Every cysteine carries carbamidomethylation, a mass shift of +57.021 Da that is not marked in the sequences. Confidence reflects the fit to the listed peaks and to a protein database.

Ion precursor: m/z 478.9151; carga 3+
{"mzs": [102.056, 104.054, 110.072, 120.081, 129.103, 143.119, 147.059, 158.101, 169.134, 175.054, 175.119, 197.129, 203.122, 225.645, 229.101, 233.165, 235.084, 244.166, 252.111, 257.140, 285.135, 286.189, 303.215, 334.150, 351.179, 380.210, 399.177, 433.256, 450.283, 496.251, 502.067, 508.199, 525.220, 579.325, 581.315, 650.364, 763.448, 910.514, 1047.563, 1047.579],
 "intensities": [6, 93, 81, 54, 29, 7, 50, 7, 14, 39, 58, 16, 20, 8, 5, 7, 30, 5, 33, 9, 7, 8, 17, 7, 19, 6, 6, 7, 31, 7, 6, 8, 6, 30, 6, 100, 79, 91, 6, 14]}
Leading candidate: [Carbamyl]-MVNHFIAEFKR 90%
PTMs: carbamylation on the N-terminus; Elemental formula: C65H99N19O16S; Monoisotopic mass: 1433.7238 Da; Matched intensity: 83%; Protein: Heat shock cognate 71 kDa protein (HSPA8, P11142); Residues: 237-247
Peak annotations: y1 = 175.119, y2 = 303.215, y3 = 450.283, y3^2 = 225.645, y4 = 579.325, y5 = 650.364, y6 = 763.448, y7 = 910.514, y8 = 1047.579, y9^2 = 581.315, b1 = 175.054, b4 = 525.220, y2-NH3 = 286.189, y3-NH3 = 433.256, b4-NH3 = 508.199, a1 = 147.059, internal-NH = 252.111, internal-HF-CO = 257.140, internal-HF = 285.135, internal-VNH = 351.179, internal-NHF = 399.177, imm E = 102.056, imm M = 104.054, imm H = 110.072, imm F = 120.081

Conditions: Sample source (organism): Homo sapiens. Experimental condition: strain: MCF7; material: whole cell lysate; extract: affinity pull-down on immobilised UNC0965 (biotinylated UNC0638). Cleavage enzyme: trypsin. The instrument was Q Exactive. Fragment m/z values are singly charged equivalents where a charge could be assigned, and as recorded otherwise.